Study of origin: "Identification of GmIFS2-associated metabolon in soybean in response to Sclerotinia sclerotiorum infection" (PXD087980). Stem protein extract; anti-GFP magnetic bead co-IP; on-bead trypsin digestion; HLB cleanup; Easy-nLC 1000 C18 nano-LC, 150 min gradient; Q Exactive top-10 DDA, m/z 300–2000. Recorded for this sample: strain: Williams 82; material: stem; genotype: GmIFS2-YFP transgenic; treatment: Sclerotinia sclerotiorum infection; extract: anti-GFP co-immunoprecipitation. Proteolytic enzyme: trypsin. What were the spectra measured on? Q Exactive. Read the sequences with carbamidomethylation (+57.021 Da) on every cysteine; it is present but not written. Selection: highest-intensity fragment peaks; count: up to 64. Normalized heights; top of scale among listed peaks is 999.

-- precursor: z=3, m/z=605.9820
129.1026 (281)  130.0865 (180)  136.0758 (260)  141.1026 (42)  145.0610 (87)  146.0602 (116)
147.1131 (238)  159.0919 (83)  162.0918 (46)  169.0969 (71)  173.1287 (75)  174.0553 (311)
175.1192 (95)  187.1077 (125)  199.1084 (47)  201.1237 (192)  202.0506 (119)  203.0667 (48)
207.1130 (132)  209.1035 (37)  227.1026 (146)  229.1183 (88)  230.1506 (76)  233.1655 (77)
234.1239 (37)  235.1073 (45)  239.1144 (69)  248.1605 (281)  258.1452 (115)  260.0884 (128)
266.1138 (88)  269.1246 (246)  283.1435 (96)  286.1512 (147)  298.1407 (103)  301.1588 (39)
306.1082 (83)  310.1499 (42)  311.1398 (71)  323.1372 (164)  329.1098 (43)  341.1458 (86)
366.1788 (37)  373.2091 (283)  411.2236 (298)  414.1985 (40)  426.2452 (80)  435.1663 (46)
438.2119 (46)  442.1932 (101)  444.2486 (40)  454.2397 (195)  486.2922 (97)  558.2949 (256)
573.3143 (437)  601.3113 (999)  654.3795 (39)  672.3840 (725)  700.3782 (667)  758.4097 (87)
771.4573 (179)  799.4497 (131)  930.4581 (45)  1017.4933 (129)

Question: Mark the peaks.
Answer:
- 147.1131: y1
- 248.1605: y2
- 411.2236: y3
- 558.2949: y4
- 758.4097: y6
- 930.4581: y8
- 1017.4933: y9
- 286.1512: b2
- 454.2397: b4
- 601.3113: b5
- 301.1588: b5 2+
- 700.3782: b6
- 799.4497: b7
- 129.1026: y1-H2O
- 130.0865: y1-NH3
- 230.1506: y2-H2O
- 269.1246: b2-NH3
- 366.1788: b3-NH3
- 426.2452: a4
- 573.3143: a5
- 672.3840: a6
- 771.4573: a7
- 141.1026: internal PA-CO
- 145.0610: internal SG
- 169.0969: internal PA
- 173.1287: internal SL-CO
- 187.1077: internal VS
- 201.1237: internal SL
- 203.0667: internal DS
- 260.0884: internal SGD
- 283.1435: internal FY-CO
- 311.1398: internal FY
- 136.0758: Y immonium

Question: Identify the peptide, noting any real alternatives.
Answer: {"ERPAFVVSGDSLFYTK": 0.99}

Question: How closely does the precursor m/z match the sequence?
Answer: The deviation from the calculated m/z of 605.9807 is +2.1 ppm.

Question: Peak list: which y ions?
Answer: y1, y2, y3, y4, y6, y8 and y9.

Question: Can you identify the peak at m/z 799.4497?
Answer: The m/z 799.4497 peak is b7, meaning the first 7 residues (ERPAFVV), charge 1+.